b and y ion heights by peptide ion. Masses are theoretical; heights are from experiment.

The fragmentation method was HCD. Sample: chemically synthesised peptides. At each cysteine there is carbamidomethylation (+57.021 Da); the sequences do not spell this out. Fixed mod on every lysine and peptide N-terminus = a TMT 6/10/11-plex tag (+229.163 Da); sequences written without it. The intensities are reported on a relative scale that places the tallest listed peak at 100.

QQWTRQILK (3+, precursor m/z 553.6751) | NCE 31
245.18 [2] = y2++
358.23 [42] = b1
376.28 [85] = y1
443.81 [6] = y5++
465.26 [40] = b5++
486.29 [62] = b2
489.36 [100] = y2
494.33 [8] = y6++
529.29 [21] = b6++

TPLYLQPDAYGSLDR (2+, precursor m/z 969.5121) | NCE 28
175.12 [30] = y1
290.15 [1] = y2
331.22 [100] = b1
490.26 [1] = y4
541.35 [13] = b3
547.28 [5] = y5
704.42 [20] = b4
710.35 [3] = y6
781.38 [56] = y7
804.41 [19] = y14++
817.50 [20] = b5
896.41 [2] = y8
945.56 [41] = b6
993.46 [45] = y9
1121.52 [14] = y10
1157.64 [25] = b8
1228.68 [3] = b9
1234.61 [14] = y11
1391.74 [2] = b10
1397.67 [9] = y12
1448.76 [2] = b11
1510.75 [2] = y13
1607.81 [42] = y14
1763.91 [6] = b14

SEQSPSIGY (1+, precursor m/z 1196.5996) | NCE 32
239.10 [1] = y2
317.20 [13] = b1
352.19 [2] = y3
446.24 [38] = b2
536.27 [13] = y5
574.30 [73] = b3
623.30 [3] = y6
661.34 [100] = b4
758.39 [5] = b5
845.42 [61] = b6
958.50 [36] = b7
1015.53 [20] = b8

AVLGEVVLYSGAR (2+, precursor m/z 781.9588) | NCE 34
175.12 [42] = y1
246.16 [3] = y2
301.21 [100] = b1
303.18 [8] = y3
390.21 [11] = y4
400.28 [84] = b2
513.36 [36] = b3
553.27 [12] = y5
570.38 [16] = b4
666.36 [13] = y6
699.42 [72] = b5
765.43 [17] = y7
798.49 [71] = b6
864.49 [29] = y8
897.56 [61] = b7
993.54 [11] = y9
1010.64 [32] = b8
1050.56 [70] = y10
1163.64 [75] = y11
1173.71 [6] = b9
1260.74 [2] = b10
1262.71 [51] = y12
1317.76 [2] = b11

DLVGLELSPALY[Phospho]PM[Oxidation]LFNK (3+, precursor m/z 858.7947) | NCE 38
345.20 [18] = b1
376.28 [78] = y1
458.28 [28] = b2
490.32 [51] = y2
497.78 [31] = y6++
557.35 [40] = b3
614.37 [47] = b4
637.39 [70] = y3
727.46 [52] = b5
750.47 [38] = y4
759.89 [8] = y10++
856.50 [100] = b6
897.51 [8] = y5
969.58 [46] = b7
994.56 [44] = y6
1056.61 [53] = b8
1224.70 [11] = b10
1337.79 [6] = b11
1350.67 [5] = y8

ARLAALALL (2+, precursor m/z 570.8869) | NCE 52
132.10 [28] = y1
245.19 [18] = y2
301.21 [33] = b1
321.22 [69] = b4++
356.74 [100] = b5++
413.28 [49] = b6++
429.31 [3] = y4
448.80 [8] = b7++
457.31 [38] = b2
570.39 [13] = b3
641.43 [64] = b4
684.47 [100] = y7
712.47 [100] = b5
825.55 [38] = b6
896.59 [5] = b7

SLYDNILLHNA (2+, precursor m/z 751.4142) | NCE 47
204.10 [5] = y2
317.20 [31] = b1
341.16 [10] = y3
430.29 [36] = b2
593.35 [20] = b3
708.38 [100] = b4
822.42 [99] = b5
935.50 [16] = b6
1048.59 [5] = b7

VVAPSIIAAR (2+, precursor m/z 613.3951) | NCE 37
175.12 [60] = y1
246.16 [5] = y2
317.19 [6] = y3
329.24 [100] = b1
428.31 [52] = b2
430.28 [6] = y4
499.34 [55] = b3
543.36 [4] = y5
596.40 [2] = b4
630.39 [3] = y6
683.43 [47] = b5
727.45 [50] = y7
796.51 [63] = b6
798.48 [47] = y8
897.55 [91] = y9
909.60 [18] = b7
980.63 [13] = b8
1051.67 [14] = b9

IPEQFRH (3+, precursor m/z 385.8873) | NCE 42
156.08 [26] = y1
230.13 [3] = y3++
312.18 [4] = y2
343.25 [100] = b1
440.31 [1] = b2
459.25 [6] = y3
569.35 [4] = b3
587.30 [3] = y4

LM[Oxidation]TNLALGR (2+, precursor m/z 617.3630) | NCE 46
175.12 [98] = y1
232.14 [25] = y2
343.25 [54] = b1
345.22 [18] = y3
416.26 [20] = y4
490.29 [7] = b2
529.35 [13] = y5
591.34 [4] = b3
643.39 [100] = y6
705.38 [23] = b4
744.44 [31] = y7
818.46 [5] = b5

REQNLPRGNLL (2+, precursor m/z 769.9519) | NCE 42
132.10 [7] = y1
245.19 [20] = y2
386.27 [96] = b1
435.75 [47] = b5++
484.28 [26] = b6++
515.31 [28] = b2
562.33 [41] = b7++
572.35 [11] = y5
590.84 [27] = b8++
643.37 [30] = b3
647.86 [45] = b9++
669.40 [100] = y6
704.40 [27] = b10++
757.42 [70] = b4
782.49 [31] = y7
870.50 [46] = b5
896.53 [27] = y8
1024.59 [39] = y9
1153.63 [57] = y10